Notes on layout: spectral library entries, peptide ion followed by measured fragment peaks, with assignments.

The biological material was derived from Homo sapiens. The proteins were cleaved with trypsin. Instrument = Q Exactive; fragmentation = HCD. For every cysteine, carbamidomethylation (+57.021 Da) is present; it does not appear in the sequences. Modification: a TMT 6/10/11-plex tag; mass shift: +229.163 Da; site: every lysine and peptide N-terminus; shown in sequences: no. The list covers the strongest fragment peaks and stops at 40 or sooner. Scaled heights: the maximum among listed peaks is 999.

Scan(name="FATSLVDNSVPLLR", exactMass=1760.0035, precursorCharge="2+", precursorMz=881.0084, masses=[175.119, 183.149, 211.144, 230.170, 271.177, 324.228, 349.244, 377.239, 420.281, 448.276, 481.314, 498.340, 549.324, 597.410, 618.344, 636.356, 684.441, 721.445, 749.440, 781.455, 798.484, 848.509, 872.001, 913.510, 963.536, 1012.581, 1077.583, 1125.661, 1146.601, 1164.611, 1212.696, 1245.670, 1263.676, 1313.741, 1384.780, 1531.848, 1586.875, 1602.884, 1603.886, 1606.895], heights=[432, 146, 169, 880, 139, 93, 299, 471, 121, 363, 380, 381, 217, 91, 127, 319, 98, 81, 332, 82, 999, 232, 85, 146, 377, 176, 110, 108, 183, 226, 191, 77, 124, 232, 353, 140, 78, 156, 433, 336], ion=["y1", "PL-CO internal", "PL internal", "cleaved tag", "y2-NH3", "PLL internal", "a1", "b1", "a2", "b2", "y4-NH3", "y4", "b3", "y5", "b4-H2O", "b4", "y6", "a5", "b5", "y7-NH3", "y7", "b6", "precursor-H2O 2+", "y8", "b7", "y9", "b8", "y10", "b9-H2O", "b9", "y11", "b10-H2O", "b10", "y12", "y13", "", "", "", "", ""])
Est. probability: 99%

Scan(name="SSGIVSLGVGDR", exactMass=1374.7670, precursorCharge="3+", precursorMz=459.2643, masses=[120.081, 136.076, 158.092, 169.097, 173.129, 175.119, 201.124, 225.043, 230.170, 239.095, 248.181, 258.145, 273.119, 317.202, 330.141, 331.218, 347.167, 362.225, 376.275, 404.235, 421.761, 433.261, 435.760, 443.247, 446.236, 461.256, 486.230, 503.257, 544.331, 546.345, 573.339, 574.340, 616.341, 645.416, 657.411, 673.408, 703.373, 742.430, 760.440, 802.440], heights=[113, 41, 135, 56, 196, 387, 68, 68, 258, 55, 301, 71, 55, 68, 172, 39, 171, 49, 106, 111, 54, 98, 82, 44, 121, 951, 65, 781, 49, 551, 46, 999, 145, 42, 40, 226, 325, 250, 163, 44], ion=["", "", "y1-NH3", "", "SL-CO internal", "y1", "SL internal", "", "cleaved tag", "", "", "SGI internal", "y2-NH3", "b1", "y3-NH3", "", "y3", "", "", "b2", "", "a3", "", "b3-H2O", "y4", "b3", "y5-NH3", "y5", "", "a4", "", "b4", "y6", "a5", "", "b5", "y7", "b6-H2O", "b6", "y8"])
Est. probability: 99%

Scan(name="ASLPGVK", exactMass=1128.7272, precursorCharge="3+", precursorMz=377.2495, masses=[120.081, 136.076, 149.023, 155.081, 173.128, 173.149, 175.119, 188.160, 194.131, 226.155, 230.170, 248.180, 273.213, 289.004, 301.207, 315.213, 315.257, 331.255, 358.228, 359.248, 360.244, 370.228, 375.273, 387.235, 388.239, 441.297, 455.317, 471.313, 473.328, 475.344, 483.312, 501.323, 531.363, 532.365, 598.377, 627.403, 629.419, 655.397, 673.508, 860.723], heights=[43, 27, 20, 127, 14, 17, 53, 23, 70, 14, 477, 104, 88, 24, 302, 24, 12, 36, 19, 21, 232, 130, 19, 40, 999, 13, 23, 22, 384, 211, 83, 619, 25, 685, 21, 24, 101, 252, 12, 14], ion=["", "", "", "PG internal", "", "", "", "", "", "", "cleaved tag", "", "a1", "", "b1", "y4 2+", "", "", "", "y1-NH3", "a2", "b2-H2O", "", "", "b2", "", "", "", "a3", "y2", "b3-H2O", "b3", "", "y3", "b4", "a5", "y4", "b5", "", ""])
Est. probability: 99%